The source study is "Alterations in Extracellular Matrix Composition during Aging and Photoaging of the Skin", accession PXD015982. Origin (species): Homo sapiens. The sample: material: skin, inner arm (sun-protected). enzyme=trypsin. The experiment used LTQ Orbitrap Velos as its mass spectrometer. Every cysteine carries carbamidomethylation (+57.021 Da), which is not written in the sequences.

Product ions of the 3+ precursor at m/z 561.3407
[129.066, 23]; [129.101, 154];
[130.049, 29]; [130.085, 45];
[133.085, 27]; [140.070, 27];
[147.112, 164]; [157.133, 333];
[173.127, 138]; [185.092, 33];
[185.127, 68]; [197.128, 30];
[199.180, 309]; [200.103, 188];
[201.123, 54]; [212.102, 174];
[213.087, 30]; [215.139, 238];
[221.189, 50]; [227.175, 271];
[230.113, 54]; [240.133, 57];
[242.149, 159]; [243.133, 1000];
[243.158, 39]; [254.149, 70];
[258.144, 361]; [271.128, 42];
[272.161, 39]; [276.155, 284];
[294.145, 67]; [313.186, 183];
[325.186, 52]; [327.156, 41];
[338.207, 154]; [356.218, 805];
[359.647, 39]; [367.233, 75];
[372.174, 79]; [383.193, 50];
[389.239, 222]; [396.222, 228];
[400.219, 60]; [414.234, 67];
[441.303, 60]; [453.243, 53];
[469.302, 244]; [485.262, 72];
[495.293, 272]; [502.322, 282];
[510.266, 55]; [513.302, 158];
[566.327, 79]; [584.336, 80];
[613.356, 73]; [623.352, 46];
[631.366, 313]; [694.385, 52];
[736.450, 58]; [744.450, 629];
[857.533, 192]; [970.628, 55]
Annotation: {"147.112": "y1", "276.155": "y2", "389.239": "y3", "502.322": "y4", "631.366": "y5", "744.450": "y6", "857.533": "y7", "185.127": "b2", "313.186": "b3", "414.234": "b4", "513.302": "b5", "584.336": "b6", "129.101": "y1-H2O", "130.085": "y1-NH3", "258.144": "y2-H2O", "613.356": "y5-H2O", "396.222": "b4-H2O", "495.293": "b5-H2O", "566.327": "b6-H2O", "694.385": "b7-H2O", "157.133": "a2", "173.127": "int. TV-CO", "199.180": "int. LI-CO", "200.103": "int. AQ", "201.123": "int. TV", "212.102": "int. QT-H2O", "215.139": "int. LE-CO", "227.175": "int. LI", "230.113": "int. QT", "242.149": "int. LQ", "243.133": "int. LE", "254.149": "int. TVA-H2O", "272.161": "int. TVA", "338.207": "int. ILE-H2O", "356.218": "int. ILE", "400.219": "int. QTVA", "469.302": "int. LILE", "485.262": "int. ELIE"}
Ranking:
1) ALQTVAQLILELIEK | very high
Mods: none
Elemental formula: C77H136N18O23
Calculated mass: 1681.0026 Da
Bond coverage: 12 of 14
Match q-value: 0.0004
Species: Homo sapiens
Observed mass: 1681.000 Da
Order not fixed by the main ion series: A1-L2, Q7-L8